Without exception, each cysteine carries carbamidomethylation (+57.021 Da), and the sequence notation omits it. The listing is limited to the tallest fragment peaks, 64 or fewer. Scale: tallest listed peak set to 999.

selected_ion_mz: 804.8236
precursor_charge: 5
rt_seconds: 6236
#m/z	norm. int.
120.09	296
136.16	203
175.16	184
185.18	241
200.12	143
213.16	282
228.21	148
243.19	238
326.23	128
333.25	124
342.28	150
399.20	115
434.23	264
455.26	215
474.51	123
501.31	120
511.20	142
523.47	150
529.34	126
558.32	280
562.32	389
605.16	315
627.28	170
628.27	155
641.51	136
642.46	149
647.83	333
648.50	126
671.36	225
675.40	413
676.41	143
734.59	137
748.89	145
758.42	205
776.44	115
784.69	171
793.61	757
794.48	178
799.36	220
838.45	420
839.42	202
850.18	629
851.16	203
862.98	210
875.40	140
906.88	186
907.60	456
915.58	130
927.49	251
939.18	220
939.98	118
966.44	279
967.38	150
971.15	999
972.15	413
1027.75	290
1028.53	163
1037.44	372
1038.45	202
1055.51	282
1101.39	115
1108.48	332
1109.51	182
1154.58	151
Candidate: LM(ox)HIHENRPGVLTALNQIFAEQGVNIAAQYLQTSAR
ID confidence: confident
Modified residues: oxidation on M2; Elemental formula: C176H283N53O53S; Order taken from the database: L1-I4, H5-A14, A20-G23, V24-I26, S34-A35
Explained peaks:
* 120.09 = Imm-F
* 136.16 = Imm-Y
* 175.16 = y1
* 228.21 = y2-H2O
* 333.25 = y3
* 434.23 = y4
* 511.20 = b4
* 562.32 = y5
* 675.40 = y6
* 676.41 = y6 isotope
* 734.59 = b19+++
* 793.61 = b14++
* 838.45 = y7
* 839.42 = y7 isotope
* 850.18 = b15++
* 862.98 = b23+++
* 906.88 = b16++
* 966.44 = y8
* 967.38 = y8 isotope
* 971.15 = b17++
* 1027.75 = b18++
* 1037.44 = y9
* 1038.45 = y9 isotope
* 1101.39 = b19++
* 1108.48 = y10
* 1109.51 = y10 isotope

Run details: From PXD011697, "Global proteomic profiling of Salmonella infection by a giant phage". Origin (species): Salmonella phage SPN3US. Experimental condition: material: cells; medium: M9CA medium with glucose. Proteins were digested with trypsin. The mass spectrometer was Orbitrap Fusion Lumos. Fragments were measured at unit resolution, so match them within 0.5 m/z.